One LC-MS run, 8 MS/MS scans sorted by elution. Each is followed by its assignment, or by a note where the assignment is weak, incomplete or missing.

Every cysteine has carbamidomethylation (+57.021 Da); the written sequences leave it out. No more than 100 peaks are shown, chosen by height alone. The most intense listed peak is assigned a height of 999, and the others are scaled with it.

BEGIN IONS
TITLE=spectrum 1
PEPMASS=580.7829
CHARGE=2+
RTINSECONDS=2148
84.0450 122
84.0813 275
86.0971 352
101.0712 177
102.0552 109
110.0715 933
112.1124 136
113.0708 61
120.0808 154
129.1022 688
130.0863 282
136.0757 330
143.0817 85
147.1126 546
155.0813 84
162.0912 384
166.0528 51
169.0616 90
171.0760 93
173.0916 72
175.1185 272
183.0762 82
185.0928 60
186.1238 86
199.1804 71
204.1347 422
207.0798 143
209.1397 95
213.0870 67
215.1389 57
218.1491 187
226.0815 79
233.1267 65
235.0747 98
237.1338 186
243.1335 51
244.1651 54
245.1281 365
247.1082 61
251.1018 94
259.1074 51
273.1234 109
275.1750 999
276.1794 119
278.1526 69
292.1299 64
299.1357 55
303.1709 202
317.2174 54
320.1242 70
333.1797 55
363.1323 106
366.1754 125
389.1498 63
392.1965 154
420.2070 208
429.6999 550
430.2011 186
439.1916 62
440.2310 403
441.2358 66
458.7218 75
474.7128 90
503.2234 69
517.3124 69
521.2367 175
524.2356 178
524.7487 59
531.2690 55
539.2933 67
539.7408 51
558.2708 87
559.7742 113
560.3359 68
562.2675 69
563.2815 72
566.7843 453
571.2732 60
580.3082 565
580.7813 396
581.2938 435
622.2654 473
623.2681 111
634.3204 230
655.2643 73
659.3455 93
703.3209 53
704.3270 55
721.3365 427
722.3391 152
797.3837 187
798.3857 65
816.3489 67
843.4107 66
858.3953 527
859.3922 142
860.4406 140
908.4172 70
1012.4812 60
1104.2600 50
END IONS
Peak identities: {"147.1126": "y1 +K", "204.1347": "y2 +G", "333.1797": "y3 +E", "420.2070": "y4 +S", "622.2654": "y6 +SD", "721.3365": "y7 +V", "858.3953": "y8 +H", "429.6999": "y8++", "303.1709": "b2 +[Delta:H(2)C(2)]-LY", "440.2310": "b3 +H", "539.2933": "b4 +V", "129.1022": "y1-H2O", "130.0863": "y1-NH3", "186.1238": "y2-H2O", "703.3209": "y7-H2O", "112.1124": "a1", "275.1750": "a2", "580.7813": "prec++", "209.1397": "internal HV-CO", "237.1338": "internal HV", "439.1916": "internal HVSD", "84.0450": "imm(E-H2O)", "84.0813": "imm(K-NH3)", "86.0971": "imm(L/I)", "102.0552": "imm(E)", "110.0715": "imm(H)", "136.0757": "imm(Y)", "276.1794": "a2 M+1", "430.2011": "y8++ M+1", "441.2358": "b3 M+1", "623.2681": "y6 M+1", "722.3391": "y7 M+1", "859.3922": "y8 M+1"}
Best hit: [Delta:H(2)C(2)]-LYHVSDSEGK
Posterior probability: 0.80

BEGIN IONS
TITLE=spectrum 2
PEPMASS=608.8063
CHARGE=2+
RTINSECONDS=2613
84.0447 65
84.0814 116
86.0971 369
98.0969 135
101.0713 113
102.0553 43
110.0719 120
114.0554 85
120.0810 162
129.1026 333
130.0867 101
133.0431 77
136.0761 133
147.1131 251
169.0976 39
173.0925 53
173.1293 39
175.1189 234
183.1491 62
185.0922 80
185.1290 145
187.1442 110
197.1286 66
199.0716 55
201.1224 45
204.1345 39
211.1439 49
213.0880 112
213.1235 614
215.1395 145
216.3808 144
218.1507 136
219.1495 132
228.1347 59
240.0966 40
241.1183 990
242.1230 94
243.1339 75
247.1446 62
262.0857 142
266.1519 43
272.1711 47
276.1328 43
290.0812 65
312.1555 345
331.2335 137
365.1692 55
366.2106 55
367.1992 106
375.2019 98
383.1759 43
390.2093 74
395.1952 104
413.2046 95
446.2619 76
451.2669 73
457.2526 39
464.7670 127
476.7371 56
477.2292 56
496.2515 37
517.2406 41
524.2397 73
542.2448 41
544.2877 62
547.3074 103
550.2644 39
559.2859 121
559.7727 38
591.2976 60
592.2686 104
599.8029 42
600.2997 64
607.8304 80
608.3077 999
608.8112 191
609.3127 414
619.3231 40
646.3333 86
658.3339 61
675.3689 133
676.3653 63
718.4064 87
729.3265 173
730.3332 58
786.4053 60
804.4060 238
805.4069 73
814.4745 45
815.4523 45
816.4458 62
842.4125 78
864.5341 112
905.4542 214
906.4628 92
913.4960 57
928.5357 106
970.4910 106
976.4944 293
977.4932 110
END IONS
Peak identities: {"147.1131": "y1 +K", "218.1507": "y2 +A", "331.2335": "y3 +L", "446.2619": "y4 +D", "547.3074": "y5 +T", "675.3689": "y6 +Q", "804.4060": "y7 +E", "905.4542": "y8 +T", "976.4944": "y9 +A", "241.1183": "b2 +[Delta:H(2)C(2)]-VD", "312.1555": "b3 +A", "413.2046": "b4 +T", "542.2448": "b5 +E", "129.1026": "y1-H2O", "130.0867": "y1-NH3", "201.1224": "y2-NH3", "658.3339": "y6-NH3", "786.4053": "y7-H2O", "395.1952": "b4-H2O", "524.2397": "b5-H2O", "98.0969": "a1", "213.1235": "a2", "599.8029": "prec-H2O++", "600.2997": "prec-NH3++", "608.8112": "prec++", "173.0925": "internal AT", "185.1290": "internal LA", "84.0447": "imm(E-H2O)", "84.0814": "imm(K-NH3)", "86.0971": "imm(L/I)", "101.0713": "imm(Q)", "102.0553": "imm(E)", "242.1230": "b2 M+1", "805.4069": "y7 M+1", "906.4628": "y8 M+1", "977.4932": "y9 M+1"}
Best hit: [Delta:H(2)C(2)]-VDATEQTDLAK
Posterior probability: 0.90
Modified residues: an acetaldehyde adduct on the N-terminus | Order not shown by the fragments: V1-D2

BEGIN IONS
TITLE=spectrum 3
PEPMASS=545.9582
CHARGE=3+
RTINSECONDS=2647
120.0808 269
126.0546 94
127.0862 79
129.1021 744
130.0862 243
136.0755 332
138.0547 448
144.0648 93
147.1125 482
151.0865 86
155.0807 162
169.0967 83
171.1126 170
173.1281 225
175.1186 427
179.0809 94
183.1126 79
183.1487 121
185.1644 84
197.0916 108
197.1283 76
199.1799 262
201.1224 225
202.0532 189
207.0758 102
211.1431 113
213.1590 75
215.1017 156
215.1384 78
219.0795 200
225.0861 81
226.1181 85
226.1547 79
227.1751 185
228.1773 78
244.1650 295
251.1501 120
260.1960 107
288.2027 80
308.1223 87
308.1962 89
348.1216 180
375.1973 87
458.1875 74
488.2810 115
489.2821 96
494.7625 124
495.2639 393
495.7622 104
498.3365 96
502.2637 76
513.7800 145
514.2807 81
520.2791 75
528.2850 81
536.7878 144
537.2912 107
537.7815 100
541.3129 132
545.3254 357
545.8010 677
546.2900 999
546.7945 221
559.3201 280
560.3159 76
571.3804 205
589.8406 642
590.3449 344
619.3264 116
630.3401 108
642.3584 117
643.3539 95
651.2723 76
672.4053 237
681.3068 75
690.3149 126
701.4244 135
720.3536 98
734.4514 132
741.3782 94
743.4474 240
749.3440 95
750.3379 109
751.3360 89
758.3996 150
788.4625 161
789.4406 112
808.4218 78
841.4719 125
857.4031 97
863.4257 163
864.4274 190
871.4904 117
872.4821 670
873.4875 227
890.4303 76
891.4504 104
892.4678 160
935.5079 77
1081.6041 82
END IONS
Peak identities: {"147.1125": "y1 +K", "244.1650": "y2 +P", "251.1501": "y4++ +EK", "630.3401": "y5 +E", "758.3996": "y6 +Q", "871.4904": "y7 +I", "1081.6041": "y9 +PI", "541.3129": "y9++", "589.8406": "y10++ +P", "458.1875": "b4", "129.1021": "y1-H2O", "130.0862": "y1-NH3", "226.1547": "y2-H2O", "741.3782": "y6-NH3", "225.0861": "b2-H2O", "144.0648": "a1", "215.1017": "a2", "590.3449": "y10++ M+1"}
Best hit: [Acetyl]-EATNPPIIQEEKPK
Posterior probability: 0.80

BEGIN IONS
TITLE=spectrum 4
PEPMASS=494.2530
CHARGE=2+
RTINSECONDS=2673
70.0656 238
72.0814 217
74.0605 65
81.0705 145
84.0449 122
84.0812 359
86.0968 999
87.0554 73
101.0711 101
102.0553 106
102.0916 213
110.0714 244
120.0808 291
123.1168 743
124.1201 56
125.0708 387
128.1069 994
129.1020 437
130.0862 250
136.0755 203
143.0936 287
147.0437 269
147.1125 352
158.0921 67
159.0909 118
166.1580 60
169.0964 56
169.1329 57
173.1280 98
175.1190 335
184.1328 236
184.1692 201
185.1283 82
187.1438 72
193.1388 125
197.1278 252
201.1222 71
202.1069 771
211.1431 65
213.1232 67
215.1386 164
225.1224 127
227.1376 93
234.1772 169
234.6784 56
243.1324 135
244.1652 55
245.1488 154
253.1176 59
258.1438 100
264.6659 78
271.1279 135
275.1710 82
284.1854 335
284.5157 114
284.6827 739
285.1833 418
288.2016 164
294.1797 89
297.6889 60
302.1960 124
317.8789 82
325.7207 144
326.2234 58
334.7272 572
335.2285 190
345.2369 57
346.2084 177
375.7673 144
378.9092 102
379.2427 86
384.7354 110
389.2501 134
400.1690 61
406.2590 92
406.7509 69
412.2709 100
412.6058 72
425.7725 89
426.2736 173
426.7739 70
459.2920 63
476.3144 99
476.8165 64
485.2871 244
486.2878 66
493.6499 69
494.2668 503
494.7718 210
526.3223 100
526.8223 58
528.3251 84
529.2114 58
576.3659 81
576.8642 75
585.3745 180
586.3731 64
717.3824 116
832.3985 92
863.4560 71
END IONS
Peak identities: {"147.1125": "y1 +K", "275.1710": "y2 +Q", "346.2084": "y3 +A", "459.2920": "y4 +I", "717.3824": "y6 +EE", "832.3985": "y7 +D", "271.1279": "b2 +[Acetyl]-LD", "400.1690": "b3 +E", "529.2114": "b4 +E", "129.1020": "y1-H2O", "130.0862": "y1-NH3", "258.1438": "y2-NH3", "253.1176": "b2-H2O", "128.1069": "a1", "243.1324": "a2", "84.0449": "imm(E-H2O)", "84.0812": "imm(K-NH3)", "86.0968": "imm(L/I)", "101.0711": "imm(Q)", "102.0553": "imm(E)"}
Best hit: [Acetyl]-LDEEIAQK
Posterior probability: 0.75

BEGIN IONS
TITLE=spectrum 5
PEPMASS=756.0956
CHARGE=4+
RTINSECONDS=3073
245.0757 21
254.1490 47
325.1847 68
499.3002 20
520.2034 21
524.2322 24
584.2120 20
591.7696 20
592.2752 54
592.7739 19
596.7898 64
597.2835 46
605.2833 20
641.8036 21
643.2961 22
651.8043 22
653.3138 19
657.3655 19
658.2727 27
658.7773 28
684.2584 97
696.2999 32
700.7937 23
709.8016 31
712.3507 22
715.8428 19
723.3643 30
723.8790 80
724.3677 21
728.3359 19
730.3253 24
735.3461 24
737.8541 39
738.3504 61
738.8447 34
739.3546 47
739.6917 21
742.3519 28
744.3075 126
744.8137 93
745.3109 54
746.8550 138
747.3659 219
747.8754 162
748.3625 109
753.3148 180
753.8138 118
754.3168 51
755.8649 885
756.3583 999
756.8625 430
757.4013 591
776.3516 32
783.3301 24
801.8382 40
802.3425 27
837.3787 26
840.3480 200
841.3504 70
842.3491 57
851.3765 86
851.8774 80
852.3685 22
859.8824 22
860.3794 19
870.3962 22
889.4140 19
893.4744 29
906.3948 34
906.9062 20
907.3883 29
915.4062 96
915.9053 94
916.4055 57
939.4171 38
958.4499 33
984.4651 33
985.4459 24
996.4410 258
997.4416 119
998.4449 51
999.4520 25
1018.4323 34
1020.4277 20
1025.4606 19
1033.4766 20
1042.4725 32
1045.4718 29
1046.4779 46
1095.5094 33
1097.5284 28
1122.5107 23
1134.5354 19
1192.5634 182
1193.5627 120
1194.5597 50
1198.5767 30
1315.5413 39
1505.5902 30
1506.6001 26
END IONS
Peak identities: {"524.2322": "y4", "684.2584": "y5 +C", "783.3301": "y6 +V", "840.3480": "y7 +G", "939.4171": "y8 +V", "996.4410": "y9 +G", "1095.5094": "y10 +V", "1192.5634": "y11 +P", "596.7898": "y11++", "1018.4323": "b10", "709.8016": "b14++", "753.3148": "b15++ +S", "801.8382": "b16++ +P", "851.3765": "b17++ +V", "915.4062": "b18++ +Q", "651.8043": "y12-H2O++", "700.7937": "b14-H2O++", "744.3075": "b15-H2O++", "906.3948": "b18-H2O++", "254.1490": "internal PVG", "325.1847": "internal PVQ", "744.8137": "b15-H2O++ M+1", "745.3109": "b15-H2O++ M+2", "753.8138": "b15++ M+1", "754.3168": "b15++ M+2", "802.3425": "b16++ M+1", "841.3504": "y7 M+1", "842.3491": "y7 M+2", "851.8774": "b17++ M+1", "915.9053": "b18++ M+1", "916.4055": "b18++ M+2", "997.4416": "y9 M+1", "998.4449": "y9 M+2", "999.4520": "y9 M+3", "1193.5627": "y11 M+1", "1194.5597": "y11 M+2"}
Best hit: GASDTPHHQSPSSESPVQPVGVGVCSMMR
Posterior probability: 0.99
Modified residues: only the fixed ones | Chemical formula: C123H197N39O44S3 | Order not shown by the fragments: G1-S10, P11-E14, S26-R29

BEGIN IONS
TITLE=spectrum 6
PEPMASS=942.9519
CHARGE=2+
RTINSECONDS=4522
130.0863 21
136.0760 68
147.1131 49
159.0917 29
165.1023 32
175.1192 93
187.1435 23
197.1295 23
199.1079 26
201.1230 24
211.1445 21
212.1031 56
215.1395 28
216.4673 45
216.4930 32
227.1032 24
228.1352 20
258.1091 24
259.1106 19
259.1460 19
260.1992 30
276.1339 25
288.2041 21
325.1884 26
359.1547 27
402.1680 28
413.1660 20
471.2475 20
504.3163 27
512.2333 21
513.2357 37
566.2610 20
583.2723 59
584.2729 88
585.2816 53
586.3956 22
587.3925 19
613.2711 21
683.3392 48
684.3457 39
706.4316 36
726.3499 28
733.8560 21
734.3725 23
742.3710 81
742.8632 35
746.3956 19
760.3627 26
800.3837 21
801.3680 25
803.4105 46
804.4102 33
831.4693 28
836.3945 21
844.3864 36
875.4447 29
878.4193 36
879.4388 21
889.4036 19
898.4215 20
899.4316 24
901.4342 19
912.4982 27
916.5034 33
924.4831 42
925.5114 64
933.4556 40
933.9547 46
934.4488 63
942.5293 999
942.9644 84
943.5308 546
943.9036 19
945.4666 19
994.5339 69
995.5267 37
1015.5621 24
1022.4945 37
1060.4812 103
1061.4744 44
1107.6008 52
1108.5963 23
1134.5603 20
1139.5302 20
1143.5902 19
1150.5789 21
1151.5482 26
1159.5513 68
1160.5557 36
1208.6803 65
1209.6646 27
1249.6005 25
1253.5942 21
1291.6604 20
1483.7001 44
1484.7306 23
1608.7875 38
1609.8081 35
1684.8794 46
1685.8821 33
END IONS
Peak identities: {"175.1192": "y1 +R", "760.3627": "y6", "889.4036": "y7 +E", "1060.4812": "y9 +GN", "1159.5513": "y10 +V", "1483.7001": "y13 +PNI", "742.3710": "y13++", "402.1680": "b3 +[Delta:H(2)C(2)]-IM[Oxidation]D", "613.2711": "b5 +PN", "726.3499": "b6 +I", "733.8560": "y13-NH3++", "259.1460": "a2", "934.4488": "prec-NH3++", "325.1884": "internal PNI", "136.0760": "imm(Y)", "1160.5557": "y10 M+1"}
Best hit: [Delta:H(2)C(2)]-IM[Oxidation]DPNIVGNEHYDVAR
Posterior probability: 0.40

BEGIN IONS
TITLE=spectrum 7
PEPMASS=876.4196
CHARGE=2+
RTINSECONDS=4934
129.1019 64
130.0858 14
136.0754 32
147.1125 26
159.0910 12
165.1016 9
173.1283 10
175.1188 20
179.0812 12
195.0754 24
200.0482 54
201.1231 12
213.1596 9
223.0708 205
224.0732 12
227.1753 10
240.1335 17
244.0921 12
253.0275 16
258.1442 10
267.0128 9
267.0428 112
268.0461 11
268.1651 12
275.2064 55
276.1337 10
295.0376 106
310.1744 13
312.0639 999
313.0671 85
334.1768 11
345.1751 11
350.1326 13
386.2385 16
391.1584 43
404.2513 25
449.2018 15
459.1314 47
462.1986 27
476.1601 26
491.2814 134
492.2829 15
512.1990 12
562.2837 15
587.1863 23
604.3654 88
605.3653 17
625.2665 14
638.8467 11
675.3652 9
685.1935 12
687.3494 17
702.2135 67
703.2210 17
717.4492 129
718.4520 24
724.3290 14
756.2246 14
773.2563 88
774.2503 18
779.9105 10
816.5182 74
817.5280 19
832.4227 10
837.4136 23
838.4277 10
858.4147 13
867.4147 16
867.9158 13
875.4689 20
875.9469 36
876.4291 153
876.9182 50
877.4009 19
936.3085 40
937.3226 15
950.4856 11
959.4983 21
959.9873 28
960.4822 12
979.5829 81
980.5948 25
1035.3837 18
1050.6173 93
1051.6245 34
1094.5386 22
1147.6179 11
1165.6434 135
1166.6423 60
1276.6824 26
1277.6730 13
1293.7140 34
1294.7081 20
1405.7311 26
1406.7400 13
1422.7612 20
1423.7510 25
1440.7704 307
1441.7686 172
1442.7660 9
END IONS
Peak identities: {"147.1125": "y1 +K", "275.2064": "y2 +K", "404.2513": "y3 +E", "491.2814": "y4 +S", "604.3654": "y5 +L", "717.4492": "y6 +L", "816.5182": "y7 +V", "979.5829": "y8 +Y", "1050.6173": "y9 +A", "1165.6434": "y10 +D", "1293.7140": "y11 +Q", "1440.7704": "y12 +F", "312.0639": "b2 +CE[Cation:Na]", "459.1314": "b3 +F", "587.1863": "b4 +Q", "702.2135": "b5 +D", "773.2563": "b6 +A", "936.3085": "b7 +Y", "1035.3837": "b8 +V", "129.1019": "y1-H2O", "130.0858": "y1-NH3", "386.2385": "y3-H2O", "1147.6179": "y10-H2O", "1276.6824": "y11-NH3", "638.8467": "y11-NH3++", "1422.7612": "y12-H2O", "1423.7510": "y12-NH3", "685.1935": "b5-NH3", "756.2246": "b6-NH3", "867.4147": "prec-H2O++", "173.1283": "internal LS-CO", "201.1231": "internal LS", "213.1596": "internal VL", "227.1753": "internal LL", "240.1335": "internal EK-H2O", "244.0921": "internal QD", "258.1442": "internal EK", "276.1337": "internal FQ", "334.1768": "internal AYV", "345.1751": "internal SEK", "350.1326": "internal DAY", "391.1584": "internal FQD", "449.2018": "internal DAYV", "462.1986": "internal FQDA", "136.0754": "imm(Y)", "313.0671": "b2 M+1", "492.2829": "y4 M+1", "605.3653": "y5 M+1", "703.2210": "b5 M+1", "718.4520": "y6 M+1", "817.5280": "y7 M+1", "867.9158": "prec-H2O++ M+1", "980.5948": "y8 M+1", "1051.6245": "y9 M+1", "1166.6423": "y10 M+1", "1294.7081": "y11 M+1", "1441.7686": "y12 M+1", "1442.7660": "y12 M+2"}
Best hit: CEFQDAYVLLSEKK + a sodium ion in place of a proton (+21.982 Da) (site open)
Posterior probability: 0.90

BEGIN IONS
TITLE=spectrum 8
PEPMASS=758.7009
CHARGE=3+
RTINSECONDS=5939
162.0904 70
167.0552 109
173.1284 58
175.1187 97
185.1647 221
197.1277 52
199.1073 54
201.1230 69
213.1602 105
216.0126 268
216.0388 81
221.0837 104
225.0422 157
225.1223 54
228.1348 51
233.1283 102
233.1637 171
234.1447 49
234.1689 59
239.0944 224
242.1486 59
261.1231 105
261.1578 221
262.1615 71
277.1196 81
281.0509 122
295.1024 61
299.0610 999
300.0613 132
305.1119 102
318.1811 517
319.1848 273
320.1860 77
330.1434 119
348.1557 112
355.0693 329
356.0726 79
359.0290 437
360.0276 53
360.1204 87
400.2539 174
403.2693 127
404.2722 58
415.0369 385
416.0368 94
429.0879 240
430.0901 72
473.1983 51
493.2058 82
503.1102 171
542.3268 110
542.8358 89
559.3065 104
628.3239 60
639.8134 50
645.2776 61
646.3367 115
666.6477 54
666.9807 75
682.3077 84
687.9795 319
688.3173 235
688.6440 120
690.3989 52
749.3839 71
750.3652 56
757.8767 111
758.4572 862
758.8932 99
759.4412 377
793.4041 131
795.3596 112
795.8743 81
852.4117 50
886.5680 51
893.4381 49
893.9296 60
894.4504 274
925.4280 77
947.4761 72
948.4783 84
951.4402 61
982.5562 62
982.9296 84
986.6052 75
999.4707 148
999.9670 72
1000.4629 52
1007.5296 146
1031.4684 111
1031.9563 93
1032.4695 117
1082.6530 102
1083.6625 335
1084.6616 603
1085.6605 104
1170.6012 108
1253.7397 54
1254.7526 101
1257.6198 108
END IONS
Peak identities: nothing assigned
Best hit: unassigned

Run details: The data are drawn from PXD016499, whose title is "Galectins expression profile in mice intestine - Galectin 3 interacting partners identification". The sample originates from Mus musculus. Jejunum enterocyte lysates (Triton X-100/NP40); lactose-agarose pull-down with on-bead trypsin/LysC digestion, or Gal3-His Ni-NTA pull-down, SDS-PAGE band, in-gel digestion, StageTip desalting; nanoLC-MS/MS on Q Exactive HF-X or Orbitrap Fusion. Sample conditions: strain: C57BL/6; material: jejunum enterocytes. For digestion, trypsin was used. These are HCD spectra.